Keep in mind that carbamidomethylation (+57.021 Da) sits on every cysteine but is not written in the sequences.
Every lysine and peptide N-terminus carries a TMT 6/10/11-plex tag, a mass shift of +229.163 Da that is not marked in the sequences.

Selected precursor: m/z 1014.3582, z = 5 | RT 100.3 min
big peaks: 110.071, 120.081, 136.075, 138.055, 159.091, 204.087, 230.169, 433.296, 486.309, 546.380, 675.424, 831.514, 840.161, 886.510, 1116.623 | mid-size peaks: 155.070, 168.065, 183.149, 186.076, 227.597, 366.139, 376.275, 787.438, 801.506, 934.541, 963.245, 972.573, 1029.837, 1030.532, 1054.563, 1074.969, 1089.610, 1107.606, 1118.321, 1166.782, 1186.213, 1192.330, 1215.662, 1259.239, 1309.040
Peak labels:
376.275,y1
433.296,y2
546.380,y3
675.424,y4
831.514,y6
801.506,b5
1259.239,b18++
934.541,b21+++
110.071,imm H
120.081,imm F
136.075,imm Y
159.091,imm W
230.169,whole tag
Sequences that fit: {"LTPFILGALIAMYEHKIFVQGIMWDINSFDQWGVELGK": "60%"}
Precursor neutral mass: 5066.755 Da

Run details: Organism(s): Mus musculus. Recorded for this sample: strain: C57BL/6N; sex: male and female mixed in TMT set. enzyme=trypsin. Mass spectrometer: Orbitrap Exploris 240. Fragmentation method: HCD.